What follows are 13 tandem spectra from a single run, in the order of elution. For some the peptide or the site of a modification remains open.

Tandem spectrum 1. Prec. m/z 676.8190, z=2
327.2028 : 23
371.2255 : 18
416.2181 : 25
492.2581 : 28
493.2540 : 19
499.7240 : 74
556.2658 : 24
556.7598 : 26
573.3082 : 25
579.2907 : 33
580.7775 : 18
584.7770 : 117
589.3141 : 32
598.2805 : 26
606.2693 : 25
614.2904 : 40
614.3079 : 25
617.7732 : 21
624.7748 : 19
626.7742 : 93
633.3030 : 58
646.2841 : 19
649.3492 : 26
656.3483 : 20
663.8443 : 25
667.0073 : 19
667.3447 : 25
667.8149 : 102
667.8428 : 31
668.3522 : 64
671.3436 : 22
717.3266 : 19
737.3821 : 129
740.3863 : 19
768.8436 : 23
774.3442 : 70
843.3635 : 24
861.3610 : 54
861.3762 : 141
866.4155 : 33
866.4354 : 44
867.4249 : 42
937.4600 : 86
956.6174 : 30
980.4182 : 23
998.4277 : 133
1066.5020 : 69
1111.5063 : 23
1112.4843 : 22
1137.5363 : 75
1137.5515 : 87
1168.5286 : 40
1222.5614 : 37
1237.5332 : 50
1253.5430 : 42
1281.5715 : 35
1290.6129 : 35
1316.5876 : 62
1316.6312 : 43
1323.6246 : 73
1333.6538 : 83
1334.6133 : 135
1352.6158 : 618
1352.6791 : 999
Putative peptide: SPGIHSGYEYSR
Chance of being right: 99%
Observed mass: 1351.623 Da; Stretches of unproven order: Y8-R12
Annotation: y5 (717.3266); y6 (774.3442); y7 (861.3762); y8 (998.4277); y8^2 (499.7240); y9 (1111.5063); y9^2 (556.2658); y10 (1168.5286); y10^2 (584.7770); y11^2 (633.3030); b5 (492.2581); b6 (579.2907); y7-H2O (843.3635); y8-H2O (980.4182); y11-NH3^2 (624.7748); precursor-H2O^2 (667.8149)

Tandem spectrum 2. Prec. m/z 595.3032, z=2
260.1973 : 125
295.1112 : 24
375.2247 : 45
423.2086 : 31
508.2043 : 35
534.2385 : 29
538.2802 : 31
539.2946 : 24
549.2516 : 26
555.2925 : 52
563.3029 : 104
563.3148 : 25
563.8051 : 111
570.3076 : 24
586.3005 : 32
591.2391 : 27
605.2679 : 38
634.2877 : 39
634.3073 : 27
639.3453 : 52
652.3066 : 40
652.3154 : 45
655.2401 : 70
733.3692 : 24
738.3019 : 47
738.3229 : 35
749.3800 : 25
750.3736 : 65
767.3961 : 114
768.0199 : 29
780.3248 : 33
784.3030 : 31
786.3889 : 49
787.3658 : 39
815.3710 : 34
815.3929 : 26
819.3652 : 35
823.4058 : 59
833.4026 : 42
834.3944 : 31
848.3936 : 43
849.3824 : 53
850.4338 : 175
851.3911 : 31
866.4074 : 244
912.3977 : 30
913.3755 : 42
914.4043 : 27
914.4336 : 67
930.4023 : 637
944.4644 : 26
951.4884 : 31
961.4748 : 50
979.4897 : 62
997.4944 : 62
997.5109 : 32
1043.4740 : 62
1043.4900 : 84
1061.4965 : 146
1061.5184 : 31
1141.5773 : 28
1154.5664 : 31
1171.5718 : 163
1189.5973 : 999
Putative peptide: KFM[Oxidation]QTYDIK
Chance of being right: 99%
Taxon: Chryseobacterium nematophagum; Observed mass: 1188.592 Da; Stretches of unproven order: none
Annotation: y2 (260.1973); y3 (375.2247); y4 (538.2802); y5 (639.3453); y6 (767.3961); y7 (914.4336); y8 (1061.4965); b3 (423.2086); b5 (652.3154); b6 (815.3710); b7 (930.4023); b8 (1043.4900); y6-H2O (749.3800); y6-NH3 (750.3736); y7-CH4SO (850.4338); b4-NH3 (534.2385); b5-H2O (634.3073); b7-CH4SO (866.4074); b7-H2O (912.3977); b7-NH3 (913.3755); b8-CH4SO (979.4897); precursor-CH4SO^2 (563.3029); precursor-H2O^2 (586.3005); precursor (1189.5973); int QTYD (508.2043); precursor-CH4SO^2 M+1 (563.8051)

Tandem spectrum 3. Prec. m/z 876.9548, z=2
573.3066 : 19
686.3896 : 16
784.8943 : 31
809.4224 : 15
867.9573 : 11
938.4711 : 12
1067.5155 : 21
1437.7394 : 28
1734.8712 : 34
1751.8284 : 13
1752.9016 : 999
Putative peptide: AIMKEIEENKTQYR
Chance of being right: 90%
Taxon: Chryseobacterium nematophagum; Observed mass: 1751.895 Da; Stretches of unproven order: A1-I2, K4-E5, N9-R14
Annotation: y6 (809.4224); y7 (938.4711); y8 (1067.5155); y11 (1437.7394); y12^2 (784.8943); b5 (573.3066); b6 (686.3896); precursor-H2O^2 (867.9573); precursor (1752.9016)

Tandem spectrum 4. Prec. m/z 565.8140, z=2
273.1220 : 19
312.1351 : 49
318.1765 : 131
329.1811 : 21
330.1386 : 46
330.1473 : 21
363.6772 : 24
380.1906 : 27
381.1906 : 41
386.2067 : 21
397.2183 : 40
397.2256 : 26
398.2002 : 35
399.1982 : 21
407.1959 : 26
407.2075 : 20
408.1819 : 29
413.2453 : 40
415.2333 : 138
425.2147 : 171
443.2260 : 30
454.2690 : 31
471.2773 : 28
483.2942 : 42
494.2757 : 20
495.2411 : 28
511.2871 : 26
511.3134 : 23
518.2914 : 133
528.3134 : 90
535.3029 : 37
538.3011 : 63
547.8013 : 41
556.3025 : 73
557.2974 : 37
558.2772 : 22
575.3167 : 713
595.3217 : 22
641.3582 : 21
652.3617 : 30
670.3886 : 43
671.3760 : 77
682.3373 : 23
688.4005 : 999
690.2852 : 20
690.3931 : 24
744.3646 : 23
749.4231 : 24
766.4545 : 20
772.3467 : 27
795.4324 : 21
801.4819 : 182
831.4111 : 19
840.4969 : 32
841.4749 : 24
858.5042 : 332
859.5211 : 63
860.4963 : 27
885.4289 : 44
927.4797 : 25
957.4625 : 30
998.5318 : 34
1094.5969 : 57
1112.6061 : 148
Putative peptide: GGGTGILGSINGK
Chance of being right: 99%
Observed mass: 1129.613 Da; Stretches of unproven order: G1-T4, S9-I10, G12-K13
Annotation: y3 (318.1765); y5 (518.2914); y6 (575.3167); y7 (688.4005); y8 (801.4819); y9 (858.5042); b4 (273.1220); b5 (330.1386); b6 (443.2260); b7 (556.3025); b11 (927.4797); y6-NH3 (558.2772); y7-H2O (670.3886); y7-NH3 (671.3760); y9-H2O (840.4969); y9-NH3 (841.4749); y10-H2O^2 (471.2773); b5-H2O (312.1351); b6-H2O (425.2147); b7-H2O (538.3011); b8-H2O (595.3217); b10-H2O (795.4324); a7 (528.3134); precursor-NH3^2 (557.2974); int GTGI (329.1811)

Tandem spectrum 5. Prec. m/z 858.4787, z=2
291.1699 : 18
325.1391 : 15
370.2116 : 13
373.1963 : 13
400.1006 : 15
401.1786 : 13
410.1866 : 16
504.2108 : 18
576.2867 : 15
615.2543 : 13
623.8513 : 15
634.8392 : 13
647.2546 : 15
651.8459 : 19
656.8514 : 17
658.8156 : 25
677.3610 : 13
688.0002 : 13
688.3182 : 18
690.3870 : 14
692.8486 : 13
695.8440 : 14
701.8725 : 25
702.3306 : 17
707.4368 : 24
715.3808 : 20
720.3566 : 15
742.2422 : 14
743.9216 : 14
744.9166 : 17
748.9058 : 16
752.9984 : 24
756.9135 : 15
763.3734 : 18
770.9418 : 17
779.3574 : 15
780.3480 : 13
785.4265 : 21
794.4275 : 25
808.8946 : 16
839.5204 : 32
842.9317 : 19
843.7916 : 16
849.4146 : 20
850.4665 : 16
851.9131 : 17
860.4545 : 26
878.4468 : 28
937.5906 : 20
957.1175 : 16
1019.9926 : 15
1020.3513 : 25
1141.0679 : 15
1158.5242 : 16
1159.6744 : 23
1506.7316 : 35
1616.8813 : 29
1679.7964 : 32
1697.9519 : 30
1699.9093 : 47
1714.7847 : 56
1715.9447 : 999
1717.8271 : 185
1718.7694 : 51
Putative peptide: VELENGHVLIAHISGK
Chance of being right: 90%
Taxon: Chryseobacterium nematophagum; Observed mass: 1714.943 Da; Stretches of unproven order: E2-H7, L9-H12
Annotation: y3 (291.1699); y9 (937.5906); y15 (1616.8813); b7 (779.3574); b8 (878.4468); b12^2 (656.8514); b14^2 (756.9135); b15^2 (785.4265); precursor (1715.9447)

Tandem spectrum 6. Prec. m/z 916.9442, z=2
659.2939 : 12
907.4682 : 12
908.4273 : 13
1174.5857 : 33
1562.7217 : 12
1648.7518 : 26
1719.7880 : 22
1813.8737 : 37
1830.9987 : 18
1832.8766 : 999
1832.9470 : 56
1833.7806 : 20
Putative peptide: IASEEEPKFEFYTSR
Chance of being right: 60%
Observed mass: 1831.874 Da
Annotation: y9 (1174.5857); y13 (1648.7518); y14 (1719.7880); b6 (659.2939); precursor-NH3^2 (908.4273); precursor (1832.8766)

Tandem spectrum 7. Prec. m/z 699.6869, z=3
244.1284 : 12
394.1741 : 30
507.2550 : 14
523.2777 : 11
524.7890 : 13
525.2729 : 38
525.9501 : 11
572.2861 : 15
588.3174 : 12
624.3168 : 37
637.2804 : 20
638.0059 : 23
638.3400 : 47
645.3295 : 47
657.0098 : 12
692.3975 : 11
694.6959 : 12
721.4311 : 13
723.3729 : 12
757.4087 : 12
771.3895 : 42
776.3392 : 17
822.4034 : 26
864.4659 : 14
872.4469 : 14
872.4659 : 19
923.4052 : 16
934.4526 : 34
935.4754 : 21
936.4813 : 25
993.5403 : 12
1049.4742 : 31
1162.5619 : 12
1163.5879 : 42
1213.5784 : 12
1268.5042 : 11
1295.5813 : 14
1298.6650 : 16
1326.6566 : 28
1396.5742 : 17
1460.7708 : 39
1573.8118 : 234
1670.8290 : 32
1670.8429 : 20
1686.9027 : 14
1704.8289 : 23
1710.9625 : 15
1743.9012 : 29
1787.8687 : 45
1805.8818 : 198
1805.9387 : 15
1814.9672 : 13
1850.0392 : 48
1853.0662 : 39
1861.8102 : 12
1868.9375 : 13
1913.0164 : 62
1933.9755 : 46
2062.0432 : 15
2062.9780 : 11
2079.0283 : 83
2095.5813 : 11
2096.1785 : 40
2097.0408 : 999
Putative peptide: YKTEDGKIIDYFTSSTTK
Chance of being right: 99%
Taxon: Chryseobacterium nematophagum; Observed mass: 2096.039 Da; Stretches of unproven order: E4-D5, G6-K7, S14-K18
Annotation: y5 (523.2777); y6 (624.3168); y7 (771.3895); y8 (934.4526); y9 (1049.4742); y10 (1162.5619); y13 (1460.7708); y15 (1704.8289); y16 (1805.8818); y17 (1933.9755); y17^3 (645.3295); b5 (637.2804); b7 (822.4034); b8 (935.4754); b9^2 (524.7890); b10 (1163.5879); b11 (1326.6566); y16-H2O (1787.8687); a11 (1298.6650); precursor (2097.0408); b8 M+1 (936.4813)

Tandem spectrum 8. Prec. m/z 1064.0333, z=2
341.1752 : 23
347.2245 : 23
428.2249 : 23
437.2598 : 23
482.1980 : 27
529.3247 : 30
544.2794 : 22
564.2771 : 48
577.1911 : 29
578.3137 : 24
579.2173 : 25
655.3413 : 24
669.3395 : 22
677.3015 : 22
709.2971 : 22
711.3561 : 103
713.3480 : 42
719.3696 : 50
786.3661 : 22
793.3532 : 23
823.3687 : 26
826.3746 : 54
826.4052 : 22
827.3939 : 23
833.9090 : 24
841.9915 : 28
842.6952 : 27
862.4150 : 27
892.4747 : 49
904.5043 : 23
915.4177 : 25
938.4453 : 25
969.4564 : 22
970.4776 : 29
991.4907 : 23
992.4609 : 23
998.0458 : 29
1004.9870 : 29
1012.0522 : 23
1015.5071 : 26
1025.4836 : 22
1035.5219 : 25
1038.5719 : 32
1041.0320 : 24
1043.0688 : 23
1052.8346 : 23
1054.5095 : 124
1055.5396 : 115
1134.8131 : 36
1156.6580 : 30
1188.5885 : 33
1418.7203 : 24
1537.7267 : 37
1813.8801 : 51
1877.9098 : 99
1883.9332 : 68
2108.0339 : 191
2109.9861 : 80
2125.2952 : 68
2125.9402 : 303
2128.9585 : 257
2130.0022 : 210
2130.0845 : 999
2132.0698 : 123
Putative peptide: NLSFKENQQVLDFC[Carbamidomethyl]GVTK
Chance of being right: 90%
Observed mass: 2126.052 Da; Stretches of unproven order: N1-K5, N7-V10, V16-K18
Annotation: y3 (347.2245); y5 (564.2771); y6 (711.3561); y7 (826.3746); y13 (1537.7267); b6 (719.3696); b10 (1188.5885); b14^2 (862.4150)

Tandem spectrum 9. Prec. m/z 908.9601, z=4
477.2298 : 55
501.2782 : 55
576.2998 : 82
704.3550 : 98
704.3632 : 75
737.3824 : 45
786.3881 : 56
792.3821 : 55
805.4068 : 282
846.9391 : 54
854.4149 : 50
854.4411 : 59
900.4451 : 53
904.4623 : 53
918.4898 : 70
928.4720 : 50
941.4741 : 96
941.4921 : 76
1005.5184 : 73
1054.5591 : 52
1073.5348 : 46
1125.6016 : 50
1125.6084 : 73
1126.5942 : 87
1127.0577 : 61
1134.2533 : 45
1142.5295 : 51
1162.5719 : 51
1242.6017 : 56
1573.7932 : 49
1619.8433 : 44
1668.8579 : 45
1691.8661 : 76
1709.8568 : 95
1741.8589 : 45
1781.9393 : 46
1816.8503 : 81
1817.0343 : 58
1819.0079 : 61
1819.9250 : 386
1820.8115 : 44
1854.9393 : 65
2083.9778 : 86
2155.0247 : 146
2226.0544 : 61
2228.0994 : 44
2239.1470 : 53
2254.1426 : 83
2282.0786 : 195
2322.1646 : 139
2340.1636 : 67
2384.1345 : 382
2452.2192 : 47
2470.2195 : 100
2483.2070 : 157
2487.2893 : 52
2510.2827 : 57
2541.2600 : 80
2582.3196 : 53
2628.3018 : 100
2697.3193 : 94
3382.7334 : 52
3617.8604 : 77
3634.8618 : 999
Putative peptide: NLYQNIYDKETMIGKVETISEASSLTQVENSK
Chance of being right: 90%
Taxon: Chryseobacterium nematophagum; Observed mass: 3631.811 Da; Stretches of unproven order: N1-I19, S20-E21, E29-K32
Annotation: y4 (477.2298); y5 (576.2998); y6 (704.3550); y7 (805.4068); y8 (918.4898); y9 (1005.5184); b19 (2254.1426); b21 (2470.2195); b22 (2541.2600); b23 (2628.3018); b20-NH3^2 (1162.5719); b21-H2O (2452.2192); b24-H2O (2697.3193); precursor-H2O^4 (904.4623)

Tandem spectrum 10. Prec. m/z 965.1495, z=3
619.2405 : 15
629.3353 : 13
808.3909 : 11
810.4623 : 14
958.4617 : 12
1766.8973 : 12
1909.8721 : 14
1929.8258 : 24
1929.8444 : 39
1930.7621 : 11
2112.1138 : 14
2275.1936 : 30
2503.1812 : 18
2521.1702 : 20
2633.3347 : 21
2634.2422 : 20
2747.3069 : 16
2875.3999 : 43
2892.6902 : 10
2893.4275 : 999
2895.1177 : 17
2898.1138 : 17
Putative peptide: MEDDKYFVVVNASNIDKDWNHILK
Chance of being right: 90%
Taxon: Chryseobacterium nematophagum; Observed mass: 2892.427 Da; Stretches of unproven order: M1-E2, D3-K5, F7-V9, V10-D18, W19-H21
Annotation: y6 (810.4623); y15 (1766.8973); y18 (2112.1138); y19 (2275.1936); y22 (2633.3347); b5 (619.2405); b21 (2521.1702); b22 (2634.2422); b23 (2747.3069); precursor (2893.4275)

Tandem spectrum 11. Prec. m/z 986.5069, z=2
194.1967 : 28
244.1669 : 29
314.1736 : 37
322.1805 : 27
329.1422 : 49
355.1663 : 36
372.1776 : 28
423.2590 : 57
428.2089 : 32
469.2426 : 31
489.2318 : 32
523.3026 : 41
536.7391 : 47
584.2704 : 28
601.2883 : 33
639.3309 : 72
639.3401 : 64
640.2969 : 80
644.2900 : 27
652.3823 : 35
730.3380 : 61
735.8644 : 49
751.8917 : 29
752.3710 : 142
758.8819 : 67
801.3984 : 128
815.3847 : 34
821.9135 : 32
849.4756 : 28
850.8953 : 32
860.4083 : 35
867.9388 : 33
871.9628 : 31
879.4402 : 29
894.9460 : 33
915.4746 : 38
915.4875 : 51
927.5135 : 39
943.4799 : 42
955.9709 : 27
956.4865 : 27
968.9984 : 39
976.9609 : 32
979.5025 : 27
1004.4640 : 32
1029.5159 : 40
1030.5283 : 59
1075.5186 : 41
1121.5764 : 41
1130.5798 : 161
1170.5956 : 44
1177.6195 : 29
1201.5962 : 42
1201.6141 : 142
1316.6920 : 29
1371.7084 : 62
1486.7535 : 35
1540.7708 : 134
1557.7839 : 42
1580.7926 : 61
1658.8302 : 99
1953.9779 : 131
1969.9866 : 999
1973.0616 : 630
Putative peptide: ALETADGLATNLYDTYIK
Chance of being right: 99%
Observed mass: 1970.999 Da; Stretches of unproven order: A1-E3, G7-L8, D14-T15, Y16-K18
Annotation: y3 (423.2590); y5 (639.3309); y7 (915.4875); y8 (1029.5159); y9 (1130.5798); y10 (1201.6141); y12 (1371.7084); y13 (1486.7535); y14 (1557.7839); y15 (1658.8302); b3 (314.1736); b6 (601.2883); b10 (943.4799); b12 (1170.5956); y14-NH3 (1540.7708); b7-H2O (640.2969)

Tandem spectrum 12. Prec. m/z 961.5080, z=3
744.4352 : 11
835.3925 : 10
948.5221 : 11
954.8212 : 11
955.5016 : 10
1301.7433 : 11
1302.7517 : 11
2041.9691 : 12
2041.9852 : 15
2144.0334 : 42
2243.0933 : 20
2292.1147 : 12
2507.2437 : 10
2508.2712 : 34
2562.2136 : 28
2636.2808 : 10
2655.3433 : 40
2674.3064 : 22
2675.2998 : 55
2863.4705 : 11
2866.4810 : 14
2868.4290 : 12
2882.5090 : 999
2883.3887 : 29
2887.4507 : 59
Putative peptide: KVFPNFEEEFEGKPLYETLLVPTR
Chance of being right: 60%
Observed mass: 2881.502 Da
Annotation: y11 (1301.7433); y21 (2508.2712); y22 (2655.3433); precursor-H2O^3 (955.5016); precursor (2882.5090); y11 M+1 (1302.7517)

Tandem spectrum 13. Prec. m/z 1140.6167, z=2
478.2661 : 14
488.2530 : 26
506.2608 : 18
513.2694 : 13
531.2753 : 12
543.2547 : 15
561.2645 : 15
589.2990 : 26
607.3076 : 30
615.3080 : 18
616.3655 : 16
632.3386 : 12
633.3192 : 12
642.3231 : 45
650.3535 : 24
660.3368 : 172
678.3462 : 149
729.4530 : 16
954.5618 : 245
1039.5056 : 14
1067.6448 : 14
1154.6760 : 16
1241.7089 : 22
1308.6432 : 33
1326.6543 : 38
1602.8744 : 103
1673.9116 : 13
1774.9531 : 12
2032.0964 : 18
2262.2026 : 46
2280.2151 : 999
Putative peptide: FTGTVTAPTYSSIPGALQDILK
Chance of being right: 90%
Observed mass: 2279.219 Da; Stretches of unproven order: F1-T2, G3-V5, P8-Y10, P14-A16, Q18-K22
Annotation: y5 (616.3655); y6 (729.4530); y9 (954.5618); y10 (1067.6448); y11 (1154.6760); y12 (1241.7089); y15 (1602.8744); y16 (1673.9116); y17 (1774.9531); y20 (2032.0964); b5 (506.2608); b6 (607.3076); b7 (678.3462); b10 (1039.5056); b13 (1326.6543); b5-H2O (488.2530); b6-H2O (589.2990); b7-H2O (660.3368); b13-H2O (1308.6432); a5 (478.2661); a7 (650.3535); precursor (2280.2151)

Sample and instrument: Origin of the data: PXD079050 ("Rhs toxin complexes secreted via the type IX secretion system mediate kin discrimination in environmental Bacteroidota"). Taxonomy: Chryseobacterium nematophagum. Proteins were subjected to digestion with trypsin. Which instrument? timsTOF HT.